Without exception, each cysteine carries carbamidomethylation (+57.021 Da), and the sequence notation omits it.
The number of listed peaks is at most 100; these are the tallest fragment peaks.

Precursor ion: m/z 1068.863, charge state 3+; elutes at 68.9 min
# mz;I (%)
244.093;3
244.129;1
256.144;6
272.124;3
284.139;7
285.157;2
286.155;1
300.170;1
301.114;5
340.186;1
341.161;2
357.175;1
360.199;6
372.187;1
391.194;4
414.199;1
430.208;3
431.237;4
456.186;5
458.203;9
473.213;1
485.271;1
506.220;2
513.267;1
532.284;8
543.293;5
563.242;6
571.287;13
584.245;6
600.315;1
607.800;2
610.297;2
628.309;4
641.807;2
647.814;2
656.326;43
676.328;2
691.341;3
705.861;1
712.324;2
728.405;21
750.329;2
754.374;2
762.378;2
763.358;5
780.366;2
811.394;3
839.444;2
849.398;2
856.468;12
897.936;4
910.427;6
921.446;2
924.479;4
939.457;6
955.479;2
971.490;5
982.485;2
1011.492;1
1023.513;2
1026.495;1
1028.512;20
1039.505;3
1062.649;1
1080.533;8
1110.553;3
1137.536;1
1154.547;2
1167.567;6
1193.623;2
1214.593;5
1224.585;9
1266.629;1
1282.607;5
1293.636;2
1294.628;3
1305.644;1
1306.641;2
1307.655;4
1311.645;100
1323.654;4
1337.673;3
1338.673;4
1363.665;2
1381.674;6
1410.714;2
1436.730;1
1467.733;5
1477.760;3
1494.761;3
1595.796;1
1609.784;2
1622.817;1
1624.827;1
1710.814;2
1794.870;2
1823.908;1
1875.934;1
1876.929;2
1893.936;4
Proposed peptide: N[Deamidated]GVWLGPDVSQQVLDQGVPWGDQPVTAGQR
Confidence in the match: high
Bond coverage: 22 of 29 | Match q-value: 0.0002 | Protein match: D-alanine--D-alanine ligase (ddl, P73632) | Precursor neutral mass: 3203.567 Da | Residues the ladder does not order: N1-V3, P7-V9, P24-V25, G28-R30
Explained peaks:
1311.65  y12
656.33  y12 2+
728.41  y7
1028.51  y10
571.29  b5
856.47  y8
458.20  b4
532.28  y5
284.14  internal PW
939.46  b9
256.14  internal PW-CO
584.25  internal PWGDQ
1381.67  b13
360.20  y3
456.19  internal PWGD
543.29  a5
1467.73  y14
1214.59  y11
301.11  internal DQG
1282.61  b12
971.49  y9
628.31  b6
431.24  y4
1893.94  b18
1494.76  b14
244.09  internal DQ
272.12  b3
430.21  a4
1294.63  y12-NH3
1154.55  b11
1710.81  y16
1609.78  b15
607.80  y11 2+
1293.64  y12-H2O
610.30  b6-H2O
839.44  y8-NH3
285.16  internal QGV
1363.67  b13-H2O
921.45  b9-H2O
647.81  y12-NH3 2+
1794.87  b17
341.16  internal PWG
1876.93  b18-H2O M+1
1410.71  y13
705.86  y13 2+
1026.50  b10
414.20  internal LDQG
1823.91  y17
600.32  a6
1011.49  y10-NH3
357.18  internal LDQ
244.13  a3
300.17  internal WL
1595.80  y15
286.16  internal VW
1875.93  b18-H2O

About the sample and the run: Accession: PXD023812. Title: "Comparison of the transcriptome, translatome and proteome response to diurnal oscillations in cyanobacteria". The sample comes from Synechocystis sp. PCC 6803 substr. GT-I. Sample conditions: strain: PCC 6803 substrain GT-I; material: cells; medium: BG-11; setting: turbidostat photobioreactor, artificial day-night light regime, 7% CO2. Digestion protease: trypsin. Instrument used: Q Exactive HF. Fragmentation used: HCD.